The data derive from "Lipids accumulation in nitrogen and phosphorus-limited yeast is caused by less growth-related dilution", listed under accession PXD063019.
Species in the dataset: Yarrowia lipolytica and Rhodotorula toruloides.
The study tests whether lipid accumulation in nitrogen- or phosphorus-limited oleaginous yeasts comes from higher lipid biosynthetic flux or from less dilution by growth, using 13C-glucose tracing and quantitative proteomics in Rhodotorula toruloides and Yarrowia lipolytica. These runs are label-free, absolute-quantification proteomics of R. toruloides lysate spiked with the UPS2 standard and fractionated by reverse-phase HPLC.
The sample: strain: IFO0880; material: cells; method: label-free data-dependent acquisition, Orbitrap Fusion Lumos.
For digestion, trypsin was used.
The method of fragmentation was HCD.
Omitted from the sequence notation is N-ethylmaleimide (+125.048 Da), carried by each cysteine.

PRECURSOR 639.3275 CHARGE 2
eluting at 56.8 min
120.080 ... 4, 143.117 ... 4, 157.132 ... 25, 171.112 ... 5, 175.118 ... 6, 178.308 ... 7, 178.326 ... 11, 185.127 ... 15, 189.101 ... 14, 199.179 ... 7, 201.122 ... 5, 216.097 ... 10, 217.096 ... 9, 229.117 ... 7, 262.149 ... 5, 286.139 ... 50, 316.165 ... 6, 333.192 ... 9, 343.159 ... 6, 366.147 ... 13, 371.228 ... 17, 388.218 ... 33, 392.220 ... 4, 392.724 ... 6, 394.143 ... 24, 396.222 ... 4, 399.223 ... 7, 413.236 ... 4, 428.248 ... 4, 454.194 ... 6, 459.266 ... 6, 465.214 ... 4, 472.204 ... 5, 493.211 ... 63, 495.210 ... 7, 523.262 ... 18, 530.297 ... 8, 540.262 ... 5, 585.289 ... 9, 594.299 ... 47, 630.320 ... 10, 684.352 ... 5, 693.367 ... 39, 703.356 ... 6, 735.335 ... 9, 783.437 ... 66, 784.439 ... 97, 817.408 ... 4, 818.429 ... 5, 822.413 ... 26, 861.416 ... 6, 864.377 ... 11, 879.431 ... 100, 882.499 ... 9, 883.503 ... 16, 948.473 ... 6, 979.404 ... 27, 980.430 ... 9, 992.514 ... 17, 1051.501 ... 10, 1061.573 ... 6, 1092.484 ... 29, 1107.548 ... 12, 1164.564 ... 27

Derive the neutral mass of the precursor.
A neutral mass of 1276.640 Da follows from (m/z − 1.00728) × 2.

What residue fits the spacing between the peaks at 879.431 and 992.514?
The observed gap, 113.083, agrees with the residue mass of leucine or isoleucine (L/I), 113.084.

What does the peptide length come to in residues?
It has 12 residues.

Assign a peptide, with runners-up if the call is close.
IGDLGEVAFNSR (0.99)

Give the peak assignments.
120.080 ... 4 imm(F), 143.117 ... 4 a2, 157.132 ... 25 n/a, 171.112 ... 5 b2, 175.118 ... 6 y1, 178.308 ... 7 n/a, 178.326 ... 11 n/a, 185.127 ... 15 n/a, 189.101 ... 14 n/a, 199.179 ... 7 n/a, 201.122 ... 5 n/a, 216.097 ... 10 n/a, 217.096 ... 9 n/a, 229.117 ... 7 n/a, 262.149 ... 5 y2, 286.139 ... 50 b3, 316.165 ... 6 n/a, 333.192 ... 9 n/a, 343.159 ... 6 GDLG internal, 366.147 ... 13 n/a, 371.228 ... 17 a4, 388.218 ... 33 n/a, 392.220 ... 4 n/a, 392.724 ... 6 n/a, 394.143 ... 24 n/a, 396.222 ... 4 n/a, 399.223 ... 7 b4, 413.236 ... 4 n/a, 428.248 ... 4 n/a, 454.194 ... 6 n/a, 459.266 ... 6 n/a, 465.214 ... 4 n/a, 472.204 ... 5 n/a, 493.211 ... 63 n/a, 495.210 ... 7 n/a, 523.262 ... 18 y4, 530.297 ... 8 n/a, 540.262 ... 5 n/a, 585.289 ... 9 b6, 594.299 ... 47 y5, 630.320 ... 10 p-18^2+, 684.352 ... 5 b7, 693.367 ... 39 y6, 703.356 ... 6 n/a, 735.335 ... 9 n/a, 783.437 ... 66 n/a, 784.439 ... 97 n/a, 817.408 ... 4 n/a, 818.429 ... 5 n/a, 822.413 ... 26 y7, 861.416 ... 6 y8-18, 864.377 ... 11 n/a, 879.431 ... 100 y8, 882.499 ... 9 n/a, 883.503 ... 16 n/a, 948.473 ... 6 n/a, 979.404 ... 27 n/a, 980.430 ... 9 n/a, 992.514 ... 17 y9, 1051.501 ... 10 n/a, 1061.573 ... 6 n/a, 1092.484 ... 29 n/a, 1107.548 ... 12 y10, 1164.564 ... 27 y11

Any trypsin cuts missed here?
No.

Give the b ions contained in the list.
b2, b3, b4, b6 and b7.

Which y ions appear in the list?
y1, y2, y4, y5, y6, y7, y8, y9, y10 and y11.